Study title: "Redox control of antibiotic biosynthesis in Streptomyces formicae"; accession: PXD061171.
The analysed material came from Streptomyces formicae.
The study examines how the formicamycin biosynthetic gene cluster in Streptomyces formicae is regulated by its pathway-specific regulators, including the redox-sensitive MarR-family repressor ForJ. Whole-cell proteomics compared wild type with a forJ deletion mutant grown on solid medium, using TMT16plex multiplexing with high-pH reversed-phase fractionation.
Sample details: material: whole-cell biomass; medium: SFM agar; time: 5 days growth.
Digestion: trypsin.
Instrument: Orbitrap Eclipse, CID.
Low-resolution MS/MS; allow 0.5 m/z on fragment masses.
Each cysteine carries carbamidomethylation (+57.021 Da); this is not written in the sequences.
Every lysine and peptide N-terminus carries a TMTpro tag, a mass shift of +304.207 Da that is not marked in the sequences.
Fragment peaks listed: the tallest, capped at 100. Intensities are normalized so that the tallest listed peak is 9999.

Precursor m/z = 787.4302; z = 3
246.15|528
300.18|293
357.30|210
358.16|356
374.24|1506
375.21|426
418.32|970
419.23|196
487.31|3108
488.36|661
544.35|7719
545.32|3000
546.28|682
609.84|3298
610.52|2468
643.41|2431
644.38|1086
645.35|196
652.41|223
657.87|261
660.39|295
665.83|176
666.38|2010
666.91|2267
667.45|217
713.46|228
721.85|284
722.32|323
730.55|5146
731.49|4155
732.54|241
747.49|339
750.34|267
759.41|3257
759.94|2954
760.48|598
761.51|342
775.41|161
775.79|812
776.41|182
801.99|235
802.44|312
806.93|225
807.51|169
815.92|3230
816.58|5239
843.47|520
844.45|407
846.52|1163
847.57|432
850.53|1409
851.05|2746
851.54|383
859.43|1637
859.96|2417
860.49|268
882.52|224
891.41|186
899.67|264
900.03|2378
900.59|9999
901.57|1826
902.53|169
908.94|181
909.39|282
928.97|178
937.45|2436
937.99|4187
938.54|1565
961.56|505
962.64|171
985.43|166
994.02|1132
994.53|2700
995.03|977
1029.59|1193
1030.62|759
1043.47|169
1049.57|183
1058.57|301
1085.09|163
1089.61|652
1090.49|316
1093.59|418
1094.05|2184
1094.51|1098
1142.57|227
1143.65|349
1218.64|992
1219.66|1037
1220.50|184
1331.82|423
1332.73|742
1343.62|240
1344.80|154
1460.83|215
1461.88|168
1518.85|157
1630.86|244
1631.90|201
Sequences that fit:
1. IQGGSVDQEIEGLSVGLQAR (secure)
Modifications: only the fixed ones
Molecular formula: C94[13C]7H171N27[15N]2O35
Precursor mass error: +0.8 ppm
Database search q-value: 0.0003
From protein: Putative sporulation-control protein (KY5_1696, A0A291Q5K7)
Protein's organism: Streptomyces formicae
Measured neutral mass: 2359.269 Da
Order not shown by the fragments: Q2-G4
Fragment matches: y2 (246.15), y3 (374.24), y3 isotope (375.21), b1 (418.32), b1 isotope (419.23), y4 (487.31), y4 isotope (488.36), y5 (544.35), y5 isotope (545.32), b9^2+ (609.84), y6 (643.41), y6 isotope (644.38), b4 (660.39), b10^2+ (666.38), y7-NH3 (713.46), b11-H2O^2+ (721.85), y7 (730.55), b5 (747.49), b12^2+ (759.41), b13^2+ (815.92), y8 (843.47), b6 (846.52), b6 isotope (847.57), b14-H2O^2+ (850.53), y16^2+ (851.05), b14^2+ (859.43), y9-H2O (882.52), b15-H2O^2+ (900.03), y9 (900.59), y9 isotope (901.57), b16^2+ (937.99), b7 (961.56), b7 isotope (962.64), b17^2+ (994.53), y10 (1029.59), y10 isotope (1030.62), b8 (1089.61), b8 isotope (1090.49), b19^2+ (1094.05), y11 (1142.57), b9 (1218.64), b10 (1331.82), b11 (1460.83), b11 isotope (1461.88), b13 (1630.86), b13 isotope (1631.90)